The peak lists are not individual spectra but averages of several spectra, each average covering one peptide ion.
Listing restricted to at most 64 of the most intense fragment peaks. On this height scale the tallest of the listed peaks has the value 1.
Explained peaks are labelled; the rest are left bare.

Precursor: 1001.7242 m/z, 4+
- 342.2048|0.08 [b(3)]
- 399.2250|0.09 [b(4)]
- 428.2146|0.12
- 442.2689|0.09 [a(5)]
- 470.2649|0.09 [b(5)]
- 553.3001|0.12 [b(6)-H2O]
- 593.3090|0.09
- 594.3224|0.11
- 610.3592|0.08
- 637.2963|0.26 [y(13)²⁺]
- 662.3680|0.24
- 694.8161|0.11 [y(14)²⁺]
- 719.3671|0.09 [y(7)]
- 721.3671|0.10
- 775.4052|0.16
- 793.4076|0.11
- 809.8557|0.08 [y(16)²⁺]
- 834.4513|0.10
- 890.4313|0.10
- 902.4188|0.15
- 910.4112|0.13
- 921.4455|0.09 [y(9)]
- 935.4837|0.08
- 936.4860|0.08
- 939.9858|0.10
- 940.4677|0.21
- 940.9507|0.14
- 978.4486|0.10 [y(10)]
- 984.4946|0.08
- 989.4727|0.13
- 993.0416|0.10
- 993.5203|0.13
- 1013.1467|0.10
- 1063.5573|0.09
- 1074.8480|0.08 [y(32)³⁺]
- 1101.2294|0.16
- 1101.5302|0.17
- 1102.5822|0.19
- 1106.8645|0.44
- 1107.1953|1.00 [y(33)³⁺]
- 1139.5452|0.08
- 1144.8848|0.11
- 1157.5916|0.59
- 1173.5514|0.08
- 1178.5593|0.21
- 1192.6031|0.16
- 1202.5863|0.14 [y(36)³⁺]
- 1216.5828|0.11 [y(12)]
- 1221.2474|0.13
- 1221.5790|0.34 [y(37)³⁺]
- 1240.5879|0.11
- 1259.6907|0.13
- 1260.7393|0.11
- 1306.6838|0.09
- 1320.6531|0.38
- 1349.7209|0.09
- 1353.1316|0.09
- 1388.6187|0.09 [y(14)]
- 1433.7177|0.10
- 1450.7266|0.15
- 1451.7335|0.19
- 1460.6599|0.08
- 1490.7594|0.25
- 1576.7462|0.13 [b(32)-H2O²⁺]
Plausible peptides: {"DLLGATNPAN[+0.9840]ALAGTLRADYADSLTEN[+0.9840]GTHGSDSVESAAR": "low, 45%", "DLLGATN[+0.9840]PANALAGTLRADYADSLTEN[+0.9840]GTHGSDSVESAAR": "low, 45%"}
Localization is not certain.
Taxon: Escherichia coli

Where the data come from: Taxon: Escherichia coli. Fragmented by HCD.